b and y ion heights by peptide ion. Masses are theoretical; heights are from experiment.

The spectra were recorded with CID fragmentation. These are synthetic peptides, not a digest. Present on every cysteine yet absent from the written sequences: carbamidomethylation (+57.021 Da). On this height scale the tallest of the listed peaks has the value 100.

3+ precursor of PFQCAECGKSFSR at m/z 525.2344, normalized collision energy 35
175.119 2 y_1+
205.113 1 y_3++
245.128 14 b_2+
262.151 2 y_2+
341.188 2 y_6++
373.187 12 b_3+
409.219 4 y_3+
421.203 22 y_7++
485.724 5 y_8++
496.251 20 y_4+
521.243 1 y_9++
533.218 2 b_4+
583.242 1 b_10++
601.258 33 y_10++
604.255 3 b_5+
624.346 2 y_5+
656.776 86 b_11++
665.287 100 y_11++
681.368 7 y_6+
700.292 1 b_12++
733.297 6 b_6+
738.822 81 y_12++
841.398 5 y_7+
893.328 1 b_7+
950.349 2 b_8+
970.441 1 y_8+
1041.478 2 y_9+
1078.444 1 b_9+
1201.509 1 y_10+

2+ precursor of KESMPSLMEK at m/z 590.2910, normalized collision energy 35
258.145 15 b_2+
276.155 6 y_2+
287.139 1 b_5++
304.160 2 y_5++
345.177 2 b_3+
352.686 3 y_6++
387.197 1 b_7++
407.196 8 y_3+
418.206 1 y_7++
476.217 12 b_4+
517.238 6 b_9++
520.280 3 y_4+
526.244 5 y_9++
573.270 20 b_5+
607.312 5 y_5+
660.302 2 b_6+
704.365 67 y_6+
773.386 9 b_7+
835.405 12 y_7+
904.427 19 b_8+
922.437 77 y_8+
1033.469 38 b_9+
1051.480 100 y_9+

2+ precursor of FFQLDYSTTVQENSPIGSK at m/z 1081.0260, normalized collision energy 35
404.250 2 y_4+
423.203 9 b_3+
480.243 1 y_9++
501.303 24 y_5+
536.287 5 b_4+
588.335 20 y_6+
630.825 1 y_12++
651.314 12 b_5+
674.341 1 y_13++
702.378 21 y_7+
755.873 1 y_14++
813.386 8 y_15++
814.377 27 b_6+
831.421 39 y_8+
869.928 1 y_16++
901.409 18 b_7+
959.479 100 y_9+
1002.457 11 b_8+
1007.492 1 y_18++
1058.548 43 y_10+
1103.504 10 b_9+
1159.595 38 y_11+
1202.573 19 b_10+
1260.643 31 y_12+
1330.631 14 b_11+
1347.675 55 y_13+
1459.674 8 b_12+
1510.738 29 y_14+
1573.717 8 b_13+
1625.765 26 y_15+
1660.749 13 b_14+
1738.849 10 y_16+
1866.908 1 y_17+
1870.886 10 b_16+
1927.907 1 b_17+

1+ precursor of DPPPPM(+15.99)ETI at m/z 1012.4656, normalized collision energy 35
310.140 1 b_3+
362.192 1 y_3+
407.193 1 b_4+
504.245 1 b_5+
509.228 1 y_4+
606.280 5 y_5+
651.281 1 b_6+
703.333 5 y_6+
780.323 2 b_7+
800.386 100 y_7+
881.371 3 b_8+
897.439 6 y_8+

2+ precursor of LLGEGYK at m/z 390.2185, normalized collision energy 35
147.113 1 y_1+
227.175 27 b_2+
248.624 1 y_4++
277.134 1 y_5++
284.197 1 b_3+
310.176 1 y_2+
333.676 1 y_6++
367.198 2 y_3+
413.239 1 b_4+
470.261 1 b_5+
496.240 1 y_4+
553.262 100 y_5+
633.324 1 b_6+
666.346 10 y_6+